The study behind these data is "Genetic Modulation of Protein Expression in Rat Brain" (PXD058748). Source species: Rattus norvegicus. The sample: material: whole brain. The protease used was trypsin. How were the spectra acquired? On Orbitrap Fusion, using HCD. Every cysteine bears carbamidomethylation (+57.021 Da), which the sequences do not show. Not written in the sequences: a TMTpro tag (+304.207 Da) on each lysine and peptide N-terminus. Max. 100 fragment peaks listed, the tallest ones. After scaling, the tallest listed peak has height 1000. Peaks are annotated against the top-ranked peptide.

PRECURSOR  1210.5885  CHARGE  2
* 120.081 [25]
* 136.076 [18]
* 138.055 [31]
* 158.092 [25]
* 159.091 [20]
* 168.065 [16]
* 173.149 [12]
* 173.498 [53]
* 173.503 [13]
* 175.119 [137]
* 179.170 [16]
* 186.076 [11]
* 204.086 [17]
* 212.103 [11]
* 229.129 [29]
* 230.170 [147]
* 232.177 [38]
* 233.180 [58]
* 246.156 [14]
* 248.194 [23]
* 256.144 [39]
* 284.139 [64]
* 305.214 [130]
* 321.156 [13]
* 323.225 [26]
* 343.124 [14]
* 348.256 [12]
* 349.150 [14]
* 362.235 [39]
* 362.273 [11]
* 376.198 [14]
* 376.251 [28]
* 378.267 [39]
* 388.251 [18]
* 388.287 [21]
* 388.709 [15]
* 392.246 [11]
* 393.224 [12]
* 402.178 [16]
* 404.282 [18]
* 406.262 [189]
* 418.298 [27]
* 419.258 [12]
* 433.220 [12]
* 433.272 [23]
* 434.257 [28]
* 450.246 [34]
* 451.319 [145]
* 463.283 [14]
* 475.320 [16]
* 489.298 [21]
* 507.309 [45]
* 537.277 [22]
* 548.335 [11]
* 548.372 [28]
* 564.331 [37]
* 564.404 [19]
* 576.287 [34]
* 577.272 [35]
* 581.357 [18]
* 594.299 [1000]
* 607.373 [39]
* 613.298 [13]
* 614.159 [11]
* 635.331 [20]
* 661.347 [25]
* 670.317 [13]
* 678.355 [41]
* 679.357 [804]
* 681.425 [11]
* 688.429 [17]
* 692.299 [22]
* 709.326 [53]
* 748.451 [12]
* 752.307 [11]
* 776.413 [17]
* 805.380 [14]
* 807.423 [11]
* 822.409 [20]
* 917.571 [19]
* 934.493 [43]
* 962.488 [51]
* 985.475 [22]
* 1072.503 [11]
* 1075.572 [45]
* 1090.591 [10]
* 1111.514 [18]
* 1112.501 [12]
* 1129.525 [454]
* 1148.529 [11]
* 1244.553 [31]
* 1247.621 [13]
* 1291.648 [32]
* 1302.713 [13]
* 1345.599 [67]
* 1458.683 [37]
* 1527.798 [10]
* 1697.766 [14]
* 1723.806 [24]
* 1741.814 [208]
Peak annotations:
ion	m/z
y6+	594.299
b4+	679.357
y11+	1129.525
y16+	1741.814
b1+	406.262
y1+	175.119
whole tag	305.214
y13+	1345.599
internal PW	284.139
y7+	709.326
b6+	962.488
b2+	507.309
b7+	1075.572
a6+	934.493
a1+	378.267
internal PW-CO	256.144
b3+	564.331
y14+	1458.683
y6-NH3+	577.272
y4+	450.246
y6-H2O+	576.287
b9+	1291.648
y12+	1244.553
y2-NH3+	229.129
Imm-F	120.081
b4-H2O+	661.347
y1-NH3+	158.092
y16-H2O+	1723.806
y5+	537.277
y7-NH3+	692.299
y9+	985.475
b2-H2O+	489.298
Imm-W	159.091
y8+	822.409
Imm-Y	136.076
y11-H2O+	1111.514
b5+	776.413
internal GSGF	349.150
y8-NH3+	805.380
y2+	246.156
y3-NH3+	376.198
internal PWLTD	613.298
internal PWLTDG	670.317
y11-NH3+	1112.501
y3+	393.224
y4-NH3+	433.220
y10+	1072.503
ID: TTGDPWLTDGSYLDGSGFAR
How sure: 0.99
Alternatives: n/a
Calculated mass: 2419.1617 Da | Taxon: Rattus norvegicus | Neutral mass: 2419.162 Da | Residues the ladder does not order: none